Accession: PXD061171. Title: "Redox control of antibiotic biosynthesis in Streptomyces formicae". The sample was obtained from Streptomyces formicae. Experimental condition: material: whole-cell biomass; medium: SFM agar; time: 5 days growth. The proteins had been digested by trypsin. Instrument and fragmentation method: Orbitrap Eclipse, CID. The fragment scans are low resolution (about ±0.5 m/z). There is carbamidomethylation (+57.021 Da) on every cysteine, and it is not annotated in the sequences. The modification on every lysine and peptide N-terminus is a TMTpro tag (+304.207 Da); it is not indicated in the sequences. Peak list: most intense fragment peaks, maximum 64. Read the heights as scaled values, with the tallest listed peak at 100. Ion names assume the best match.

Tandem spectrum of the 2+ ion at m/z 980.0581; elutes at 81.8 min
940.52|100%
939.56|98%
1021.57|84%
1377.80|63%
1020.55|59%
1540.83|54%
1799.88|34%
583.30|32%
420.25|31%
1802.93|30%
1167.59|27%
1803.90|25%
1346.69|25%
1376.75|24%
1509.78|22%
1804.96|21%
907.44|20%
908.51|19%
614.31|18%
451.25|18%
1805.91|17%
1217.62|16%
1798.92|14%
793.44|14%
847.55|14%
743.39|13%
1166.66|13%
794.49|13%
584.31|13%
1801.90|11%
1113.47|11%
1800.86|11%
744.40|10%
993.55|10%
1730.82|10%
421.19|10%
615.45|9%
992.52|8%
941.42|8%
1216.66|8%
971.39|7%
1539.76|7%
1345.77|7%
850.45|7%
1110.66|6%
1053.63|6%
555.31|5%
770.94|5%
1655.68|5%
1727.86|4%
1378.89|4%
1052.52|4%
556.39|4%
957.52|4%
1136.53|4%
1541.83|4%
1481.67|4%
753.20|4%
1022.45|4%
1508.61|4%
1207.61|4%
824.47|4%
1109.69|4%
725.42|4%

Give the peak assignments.
451.25	y(1) +K
614.31	y(2) +Y
743.39	y(3) +E
939.56	y(5) +PV
1052.52	y(6) +I
1109.69	y(7) +G
1166.66	y(8) +G
1376.75	y(10) +PL
1539.76	y(11) +Y
770.94	y(11)^2
420.25	b(1) +D
583.30	b(2) +Y
793.44	b(4) +PL
850.45	b(5) +G
907.44	b(6) +G
1020.55	b(7) +I
1216.66	b(9) +PV
1345.77	b(10) +E
725.42	y(3)-H2O
824.47	y(4)-H2O
992.52	a(7)
421.19	b(1) 13C
584.31	b(2) 13C
615.45	y(2) 13C

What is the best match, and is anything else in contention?
DYPLGGIPVEYK, probability 0.99

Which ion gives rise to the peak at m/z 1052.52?
m/z 1052.52 is y(6): the last 6 residues (IPVEYK), charge 1+.